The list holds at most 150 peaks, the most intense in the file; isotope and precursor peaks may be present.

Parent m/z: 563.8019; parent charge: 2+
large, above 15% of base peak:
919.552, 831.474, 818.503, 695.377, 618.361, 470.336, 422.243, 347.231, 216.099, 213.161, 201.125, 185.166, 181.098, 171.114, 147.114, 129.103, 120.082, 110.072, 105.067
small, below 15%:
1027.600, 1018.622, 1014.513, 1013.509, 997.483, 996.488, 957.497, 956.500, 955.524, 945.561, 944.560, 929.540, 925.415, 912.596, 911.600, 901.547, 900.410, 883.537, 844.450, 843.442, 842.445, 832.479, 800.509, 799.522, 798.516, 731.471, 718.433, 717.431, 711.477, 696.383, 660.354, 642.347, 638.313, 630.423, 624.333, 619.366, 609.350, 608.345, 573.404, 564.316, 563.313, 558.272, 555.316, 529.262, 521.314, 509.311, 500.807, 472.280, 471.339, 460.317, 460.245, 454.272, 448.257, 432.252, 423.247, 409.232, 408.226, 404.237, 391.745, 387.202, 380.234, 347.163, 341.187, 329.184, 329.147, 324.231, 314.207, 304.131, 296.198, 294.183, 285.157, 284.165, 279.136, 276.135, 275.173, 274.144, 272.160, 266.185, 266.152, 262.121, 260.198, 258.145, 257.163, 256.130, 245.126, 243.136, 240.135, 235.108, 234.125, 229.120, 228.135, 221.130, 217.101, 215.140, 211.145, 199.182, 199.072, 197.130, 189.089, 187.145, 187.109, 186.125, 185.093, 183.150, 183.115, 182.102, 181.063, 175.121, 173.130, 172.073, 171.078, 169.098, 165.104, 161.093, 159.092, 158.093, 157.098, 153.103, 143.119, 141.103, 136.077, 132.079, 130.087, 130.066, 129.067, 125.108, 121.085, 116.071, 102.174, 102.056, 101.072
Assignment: LGNFSSVFQK
How sure: 99%
Competing matches: none found
Modified residues: none; Chemical formula: C52H79N13O15; Matched intensity: 23%; Source protein: ATP synthase subunit 5, mitochondrial (ATP5, Q5A7P7); Protein positions: 108-117; Measured neutral mass: 1125.589 Da; Order not fixed by the main ion series: none
Identified fragments:
101.072 → immonium Q
120.082 → immonium F
121.085 → immonium F M+1
129.103 → y1-18
130.087 → y1-17
143.119 → a2
147.114 → y1
153.103 → b2-18
171.114 → b2
256.130 → internal SSV-18
257.163 → a3
258.145 → y2-17
274.144 → internal SSV
275.173 → y2
285.157 → b3
422.243 → y3
423.247 → y3 M+1
521.314 → y4
608.345 → y5
609.350 → y5 M+1
695.377 → y6
696.383 → y6 M+1
842.445 → y7
843.442 → y7 M+1
844.450 → y7 M+2
996.488 → y9-17
997.483 → y9-17 M+1
1013.509 → y9
1014.513 → y9 M+1

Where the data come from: The sample under study is from Candida albicans. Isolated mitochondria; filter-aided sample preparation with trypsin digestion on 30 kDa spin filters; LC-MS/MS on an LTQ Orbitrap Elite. The sample: material: isolated mitochondria; extract: FASP trypsin digest. Digestion of the proteins employed trypsin. Fragmentation was carried out by HCD, with LTQ Orbitrap Elite as the instrument.